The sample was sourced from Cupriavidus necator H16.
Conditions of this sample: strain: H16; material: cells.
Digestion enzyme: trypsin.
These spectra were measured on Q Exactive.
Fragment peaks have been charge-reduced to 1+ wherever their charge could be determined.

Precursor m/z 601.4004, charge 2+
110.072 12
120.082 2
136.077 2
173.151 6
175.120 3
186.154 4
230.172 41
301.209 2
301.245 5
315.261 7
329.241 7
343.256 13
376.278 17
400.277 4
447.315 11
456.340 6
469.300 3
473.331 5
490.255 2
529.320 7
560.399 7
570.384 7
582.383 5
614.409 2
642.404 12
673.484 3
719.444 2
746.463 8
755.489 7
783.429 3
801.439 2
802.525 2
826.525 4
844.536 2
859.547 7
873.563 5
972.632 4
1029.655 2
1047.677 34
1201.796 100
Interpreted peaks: {"precursor+": 1201.80, "cleaved tag": 230.17, "y(1)+": 376.28, "b(4)+": 642.40, "y(2)+": 447.32, "b(3)+": 529.32, "b(1)+": 329.24, "b(5)+": 755.49, "y(3)+": 560.40, "y(6)+": 873.56, "a(1)+": 301.25, "b(6)+": 826.53, "b(2)+": 400.28, "y(4)+": 673.48, "a(4)+": 614.41, "y(5)+": 802.53}
Best match: [+229.1629]-VAELIAK[+229.1629]
Assignment confidence: 0.90
Monoisotopic mass: 1200.7848 Da
Precursor error: +1.2 ppm
Share of listed intensity explained: 62%
Stretches of unproven order: none